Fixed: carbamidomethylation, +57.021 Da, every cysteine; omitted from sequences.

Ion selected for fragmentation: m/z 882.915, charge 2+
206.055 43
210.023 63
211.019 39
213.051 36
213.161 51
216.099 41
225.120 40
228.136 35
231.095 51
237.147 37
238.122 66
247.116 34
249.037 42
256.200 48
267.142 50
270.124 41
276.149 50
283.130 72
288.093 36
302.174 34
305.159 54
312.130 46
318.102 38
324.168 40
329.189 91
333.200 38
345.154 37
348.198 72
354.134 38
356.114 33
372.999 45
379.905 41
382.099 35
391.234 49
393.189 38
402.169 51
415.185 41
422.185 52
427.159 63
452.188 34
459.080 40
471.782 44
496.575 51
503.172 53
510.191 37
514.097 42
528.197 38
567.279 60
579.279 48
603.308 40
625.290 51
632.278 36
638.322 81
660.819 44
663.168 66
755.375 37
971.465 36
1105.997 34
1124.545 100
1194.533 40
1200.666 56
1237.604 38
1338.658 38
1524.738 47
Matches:
1. [Gln->pyro-Glu]-QWETLNEDKASWFK | good
Modified residues: cyclisation to pyroglutamate on the N-terminus | Chemical formula: C82H113N19O25 | Theoretical neutral mass: 1763.8155 Da | Explained intensity: 18% | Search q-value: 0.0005 | Species: Saccharomyces cerevisiae | Observed mass: 1763.815 Da
What each peak is: [(270.124, "a2"), (427.159, "b3"), (510.191, "b4-H2O"), (528.197, "b4"), (567.279, "y4"), (638.322, "y5"), (660.819, "y11-H2O 2+"), (1124.545, "y9"), (1237.604, "y10"), (1338.658, "y11")]

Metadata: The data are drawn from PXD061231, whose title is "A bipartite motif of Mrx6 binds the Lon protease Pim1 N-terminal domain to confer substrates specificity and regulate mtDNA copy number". Species of origin: Saccharomyces cerevisiae. Conditions of this sample: material: mitochondria. Protease: trypsin. The experiment used impact II as its mass spectrometer. Peaks come from MaxQuant's processed lists, in which most multiply charged fragments are given as 1+.